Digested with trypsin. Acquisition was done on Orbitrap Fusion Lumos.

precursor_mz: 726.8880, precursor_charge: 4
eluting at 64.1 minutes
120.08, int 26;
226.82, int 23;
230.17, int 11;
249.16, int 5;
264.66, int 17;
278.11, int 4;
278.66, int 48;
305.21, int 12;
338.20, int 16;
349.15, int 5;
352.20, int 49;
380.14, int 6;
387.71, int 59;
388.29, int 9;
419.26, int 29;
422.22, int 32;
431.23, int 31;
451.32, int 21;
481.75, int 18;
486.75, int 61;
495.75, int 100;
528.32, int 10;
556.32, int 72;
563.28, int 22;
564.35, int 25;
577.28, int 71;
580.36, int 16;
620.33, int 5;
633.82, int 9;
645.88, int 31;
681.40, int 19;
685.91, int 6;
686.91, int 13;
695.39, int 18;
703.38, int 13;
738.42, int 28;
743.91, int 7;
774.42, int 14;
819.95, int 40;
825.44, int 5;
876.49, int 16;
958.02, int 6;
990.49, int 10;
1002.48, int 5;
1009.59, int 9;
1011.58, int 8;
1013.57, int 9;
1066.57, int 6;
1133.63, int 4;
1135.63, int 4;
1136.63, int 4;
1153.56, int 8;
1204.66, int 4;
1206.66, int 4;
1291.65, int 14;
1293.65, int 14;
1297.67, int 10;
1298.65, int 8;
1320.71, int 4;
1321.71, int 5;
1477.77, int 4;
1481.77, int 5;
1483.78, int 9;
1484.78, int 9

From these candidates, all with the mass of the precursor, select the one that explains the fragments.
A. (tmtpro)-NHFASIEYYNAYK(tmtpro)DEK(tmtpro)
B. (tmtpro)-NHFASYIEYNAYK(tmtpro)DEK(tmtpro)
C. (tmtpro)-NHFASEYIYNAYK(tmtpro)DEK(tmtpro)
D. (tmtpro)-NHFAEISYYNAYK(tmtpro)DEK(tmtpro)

The answer is C.

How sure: 99%
Fragment annotation: imm. F = 120.08; int(YN) = 278.11; b2++ = 278.66; tag ion = 305.21; int(YNA) = 349.15; b3++ = 352.20; int(SEY) = 380.14; b4++ = 387.71; b1+ = 419.26; b5-H2O++ = 422.22; b5++ = 431.23; y1+ = 451.32; b6-H2O++ = 486.75; b6++ = 495.75; a2+ = 528.32; b2+ = 556.32; y4++ = 564.35; b7++ = 577.28; y2+ = 580.36; b8++ = 633.82; y5++ = 645.88; y6++ = 681.40; y3+ = 695.39; b3+ = 703.38; y7++ = 738.42; b4+ = 774.42; y8++ = 819.95; y9++ = 876.49; y10++ = 958.02; b6+ = 990.49; b7+ = 1153.56